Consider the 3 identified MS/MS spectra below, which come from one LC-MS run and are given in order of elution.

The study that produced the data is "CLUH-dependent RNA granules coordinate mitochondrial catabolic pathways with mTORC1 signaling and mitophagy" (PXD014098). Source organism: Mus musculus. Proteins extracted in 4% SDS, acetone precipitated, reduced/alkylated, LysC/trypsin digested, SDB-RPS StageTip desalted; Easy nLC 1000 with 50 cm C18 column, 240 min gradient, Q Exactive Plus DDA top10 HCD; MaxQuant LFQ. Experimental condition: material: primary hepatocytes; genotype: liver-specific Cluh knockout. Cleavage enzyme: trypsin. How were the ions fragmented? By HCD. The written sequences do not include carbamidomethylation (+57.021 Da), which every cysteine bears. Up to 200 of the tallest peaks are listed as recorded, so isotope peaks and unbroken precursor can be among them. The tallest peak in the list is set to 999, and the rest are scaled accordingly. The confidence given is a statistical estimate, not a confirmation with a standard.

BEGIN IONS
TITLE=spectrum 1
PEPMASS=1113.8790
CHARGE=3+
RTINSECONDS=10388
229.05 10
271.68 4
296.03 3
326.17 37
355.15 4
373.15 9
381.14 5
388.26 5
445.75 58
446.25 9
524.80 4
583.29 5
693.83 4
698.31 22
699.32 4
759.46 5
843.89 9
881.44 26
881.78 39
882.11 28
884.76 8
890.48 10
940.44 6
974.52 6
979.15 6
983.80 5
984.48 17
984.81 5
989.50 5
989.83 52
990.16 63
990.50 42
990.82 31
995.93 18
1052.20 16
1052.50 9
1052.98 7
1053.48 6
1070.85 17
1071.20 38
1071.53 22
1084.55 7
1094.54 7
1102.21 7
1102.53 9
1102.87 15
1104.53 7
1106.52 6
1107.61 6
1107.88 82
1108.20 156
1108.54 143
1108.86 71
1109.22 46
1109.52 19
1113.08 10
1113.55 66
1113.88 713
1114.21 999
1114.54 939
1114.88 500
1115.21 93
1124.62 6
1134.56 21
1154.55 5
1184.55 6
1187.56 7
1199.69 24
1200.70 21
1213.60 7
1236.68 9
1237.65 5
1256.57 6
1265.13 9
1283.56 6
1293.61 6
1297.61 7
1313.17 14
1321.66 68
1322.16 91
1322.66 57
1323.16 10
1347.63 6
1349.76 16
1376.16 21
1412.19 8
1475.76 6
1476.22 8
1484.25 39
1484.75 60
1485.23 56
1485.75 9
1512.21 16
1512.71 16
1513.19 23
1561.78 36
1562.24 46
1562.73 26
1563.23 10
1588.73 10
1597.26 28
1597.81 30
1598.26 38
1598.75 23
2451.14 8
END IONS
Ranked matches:
1. EGWPLDIRVGLIGSCTNSSYEDMGRSAAVAK (0.90)
Peak labels:
326.17: int(PLD)
355.15: b3-H2O
373.15: b3
388.26: y4
445.75: y9(2+)
446.25: y9(2+) iso1
583.29: b5
698.31: b6
759.46: y8
843.89: y16(2+)
890.48: y9
989.83: y28(3+)
990.16: y28(3+) iso1
990.50: y28(3+) iso2
995.93: y19(2+)
1094.54: b20-H2O(2+)
1107.88: precursor-H2O(3+)
1108.20: precursor-H2O(3+) iso1
1108.54: precursor-H2O(3+) iso2
1113.88: precursor(3+)
1114.21: precursor(3+) iso1
1114.54: precursor(3+) iso2
1114.88: precursor(3+) iso3
1134.56: y11
1236.68: b11
1265.13: y24(2+)
1297.61: y12
1321.66: y25(2+)
1322.16: y25(2+) iso1
1322.66: y25(2+) iso2
1323.16: y25(2+) iso3
1349.76: b12
1484.25: y28(2+)
1484.75: y28(2+) iso1
1512.21: b28(2+)
1512.71: b28(2+) iso1
1588.73: b30-NH3(2+)
1597.26: b30(2+)

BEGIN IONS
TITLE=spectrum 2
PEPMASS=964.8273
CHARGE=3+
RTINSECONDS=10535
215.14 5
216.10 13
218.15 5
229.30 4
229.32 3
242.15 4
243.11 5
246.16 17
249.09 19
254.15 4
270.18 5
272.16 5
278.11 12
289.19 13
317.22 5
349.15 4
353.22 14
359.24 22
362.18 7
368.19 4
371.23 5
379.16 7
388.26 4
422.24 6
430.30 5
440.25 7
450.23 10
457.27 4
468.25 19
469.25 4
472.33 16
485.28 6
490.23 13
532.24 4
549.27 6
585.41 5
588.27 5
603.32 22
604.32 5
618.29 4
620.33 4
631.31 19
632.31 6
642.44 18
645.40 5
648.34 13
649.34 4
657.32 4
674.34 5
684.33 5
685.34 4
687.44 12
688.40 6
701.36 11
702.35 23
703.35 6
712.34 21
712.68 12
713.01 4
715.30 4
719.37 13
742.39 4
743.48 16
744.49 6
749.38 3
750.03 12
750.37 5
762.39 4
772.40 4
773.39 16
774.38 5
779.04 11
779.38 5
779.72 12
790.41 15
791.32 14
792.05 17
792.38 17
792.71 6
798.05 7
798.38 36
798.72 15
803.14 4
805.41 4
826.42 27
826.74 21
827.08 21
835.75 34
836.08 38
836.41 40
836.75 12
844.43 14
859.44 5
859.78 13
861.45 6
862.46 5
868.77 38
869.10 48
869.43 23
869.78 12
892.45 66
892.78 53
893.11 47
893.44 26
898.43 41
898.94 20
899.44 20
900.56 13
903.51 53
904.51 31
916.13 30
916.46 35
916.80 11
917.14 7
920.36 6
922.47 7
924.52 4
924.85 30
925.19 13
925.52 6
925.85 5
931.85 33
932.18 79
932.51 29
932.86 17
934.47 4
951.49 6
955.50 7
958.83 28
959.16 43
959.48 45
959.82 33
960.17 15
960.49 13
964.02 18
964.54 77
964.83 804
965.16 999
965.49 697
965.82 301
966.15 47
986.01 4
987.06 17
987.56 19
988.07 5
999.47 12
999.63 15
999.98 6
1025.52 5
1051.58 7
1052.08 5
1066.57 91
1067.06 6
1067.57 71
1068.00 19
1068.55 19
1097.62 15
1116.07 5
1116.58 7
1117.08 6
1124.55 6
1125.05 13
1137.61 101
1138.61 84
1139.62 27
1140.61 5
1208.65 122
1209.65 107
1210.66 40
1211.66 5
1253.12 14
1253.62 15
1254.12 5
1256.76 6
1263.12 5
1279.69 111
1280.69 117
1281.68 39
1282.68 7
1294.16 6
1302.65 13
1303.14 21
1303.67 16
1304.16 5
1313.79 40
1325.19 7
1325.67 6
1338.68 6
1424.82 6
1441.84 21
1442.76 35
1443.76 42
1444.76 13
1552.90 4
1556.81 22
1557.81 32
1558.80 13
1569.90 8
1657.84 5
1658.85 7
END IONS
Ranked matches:
1. MREVCDEVRAHLLADMAHISGLVAAK (0.90)
Peak labels:
218.15: y2
272.16: y3-NH3
289.19: y3
371.23: y4-NH3
388.26: y4
588.27: b9(2+)
645.40: y7
791.32: b6
805.41: b13(2+)
898.43: b15(2+)
898.94: b15(2+) iso1
899.44: b15(2+) iso2
920.36: b7
958.83: precursor-H2O(3+)
964.83: precursor(3+)
965.16: precursor(3+) iso1
965.49: precursor(3+) iso2
987.06: y19(2+)
987.56: y19(2+) iso1
988.07: y19(2+) iso2
999.47: b17(2+)
1051.58: y20(2+)
1052.08: y20(2+) iso1
1068.00: b18(2+)
1097.62: y11
1124.55: b19(2+)
1125.05: b19(2+) iso1
1253.12: b22(2+)
1253.62: b22(2+) iso1
1254.12: b22(2+) iso2
1302.65: b23(2+)
Probably mixed in: VGLTNYAAAYCTGLLLAR/2 at m/z 964.01, with y2 246.16, b3 270.18, y3 359.24, y4 472.33, b5 485.28, y5 585.41, y6 642.44, b6 648.34, b7 719.37, y7 743.48, b8 790.41, b9 861.45, y8 903.51, y9 1066.57, y10 1137.61, y11 1208.65, y12 1279.69, y13 1442.76, y15 1657.84

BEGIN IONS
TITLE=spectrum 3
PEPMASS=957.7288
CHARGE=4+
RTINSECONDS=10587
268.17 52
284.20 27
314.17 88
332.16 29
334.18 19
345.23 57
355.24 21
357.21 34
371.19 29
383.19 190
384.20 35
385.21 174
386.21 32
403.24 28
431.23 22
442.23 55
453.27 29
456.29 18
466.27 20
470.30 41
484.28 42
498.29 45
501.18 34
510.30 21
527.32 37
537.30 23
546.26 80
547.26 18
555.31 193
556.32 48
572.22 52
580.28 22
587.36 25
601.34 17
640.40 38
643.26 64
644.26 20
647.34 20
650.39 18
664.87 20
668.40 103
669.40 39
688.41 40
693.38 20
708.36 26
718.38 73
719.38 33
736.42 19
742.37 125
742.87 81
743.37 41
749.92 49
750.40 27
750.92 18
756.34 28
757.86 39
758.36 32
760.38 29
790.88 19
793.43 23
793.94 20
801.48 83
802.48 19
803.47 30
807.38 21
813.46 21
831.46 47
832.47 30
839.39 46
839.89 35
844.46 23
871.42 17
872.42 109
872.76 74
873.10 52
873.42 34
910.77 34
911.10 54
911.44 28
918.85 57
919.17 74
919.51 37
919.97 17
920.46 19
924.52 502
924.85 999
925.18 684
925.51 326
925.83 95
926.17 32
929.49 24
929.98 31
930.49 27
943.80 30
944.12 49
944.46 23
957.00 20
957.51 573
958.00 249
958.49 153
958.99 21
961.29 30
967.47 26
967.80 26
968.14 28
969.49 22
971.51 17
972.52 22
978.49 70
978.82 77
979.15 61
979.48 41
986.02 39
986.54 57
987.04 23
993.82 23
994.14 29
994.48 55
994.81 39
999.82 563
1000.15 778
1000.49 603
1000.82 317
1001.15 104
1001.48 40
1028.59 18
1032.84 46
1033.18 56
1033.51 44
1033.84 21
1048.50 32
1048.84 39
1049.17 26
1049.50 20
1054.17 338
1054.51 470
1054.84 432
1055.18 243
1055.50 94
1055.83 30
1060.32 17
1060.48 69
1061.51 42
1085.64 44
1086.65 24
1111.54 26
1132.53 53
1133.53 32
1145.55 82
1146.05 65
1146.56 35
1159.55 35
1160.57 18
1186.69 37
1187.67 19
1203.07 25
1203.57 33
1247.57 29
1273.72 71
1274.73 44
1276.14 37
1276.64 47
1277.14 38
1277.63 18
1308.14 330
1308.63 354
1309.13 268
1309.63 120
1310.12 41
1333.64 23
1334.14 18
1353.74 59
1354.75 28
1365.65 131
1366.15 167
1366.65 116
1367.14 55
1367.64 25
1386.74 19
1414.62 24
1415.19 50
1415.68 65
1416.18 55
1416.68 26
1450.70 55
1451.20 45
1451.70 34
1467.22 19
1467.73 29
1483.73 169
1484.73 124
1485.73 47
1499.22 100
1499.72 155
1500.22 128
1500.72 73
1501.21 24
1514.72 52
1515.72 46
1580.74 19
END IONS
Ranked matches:
1. AIAELGIYPAVDPLDSTSRIM[Oxidation]DPNIVGNEHYDVAR (0.90)
Peak labels:
268.17: int(PAV)
284.20: int(LGI)
314.17: int(IAE)
332.16: int(YPA)
334.18: int(GIY)
345.23: y3
357.21: a4
371.19: int(AELG)
383.19: int(PAVD)
384.20: int(PAVD) iso1
385.21: b4
386.21: b4 iso1
431.23: int(GIYP)
470.30: a5
498.29: b5
527.32: a6
537.30: b6-H2O
555.31: b6
556.32: b6 iso1
580.28: y10(2+)
640.40: a7
650.39: b7-H2O
668.40: b7
669.40: b7 iso1
742.37: y13(2+)
742.87: y13(2+) iso1
743.37: y13(2+) iso2
760.38: y6
790.88: y14-H2O(2+)
813.46: b8-H2O
831.46: b8
832.47: b8 iso1
871.42: y7-H2O
872.42: y23(3+)
872.76: y23(3+) iso1
873.10: y23(3+) iso2
910.77: y24(3+)
911.10: y24(3+) iso1
911.44: y24(3+) iso2
943.80: y25(3+)
967.47: y26(3+)
967.80: y26(3+) iso1
968.14: y26(3+) iso2
999.82: y27(3+)
1000.15: y27(3+) iso1
1000.49: y27(3+) iso2
1000.82: y27(3+) iso3
1054.17: y28(3+)
1054.51: y28(3+) iso1
1054.84: y28(3+) iso2
1055.18: y28(3+) iso3
1060.48: y9
1145.55: y20(2+)
1146.05: y20(2+) iso1
1146.56: y20(2+) iso2
1159.55: y10
1203.07: y21(2+)
1203.57: y21(2+) iso1
1276.64: precursor(3+)
1308.14: y23(2+)
1308.63: y23(2+) iso1
1309.13: y23(2+) iso2
1309.63: y23(2+) iso3
1333.64: y24-CH4SO(2+)
1334.14: y24-CH4SO(2+) iso1
1365.65: y24(2+)
1366.15: y24(2+) iso1
1366.65: y24(2+) iso2
1367.14: y24(2+) iso3
1415.19: y25(2+)
1415.68: y25(2+) iso1
1416.18: y25(2+) iso2
1416.68: y25(2+) iso3
1450.70: y26(2+)
1451.20: y26(2+) iso1
1451.70: y26(2+) iso2
1467.22: y27-CH4SO(2+)
1467.73: y27-CH4SO(2+) iso1
1483.73: y13
1484.73: y13 iso1
1485.73: y13 iso2
1499.22: y27(2+)
1499.72: y27(2+) iso1
1500.22: y27(2+) iso2
1500.72: y27(2+) iso3
1580.74: y28(2+)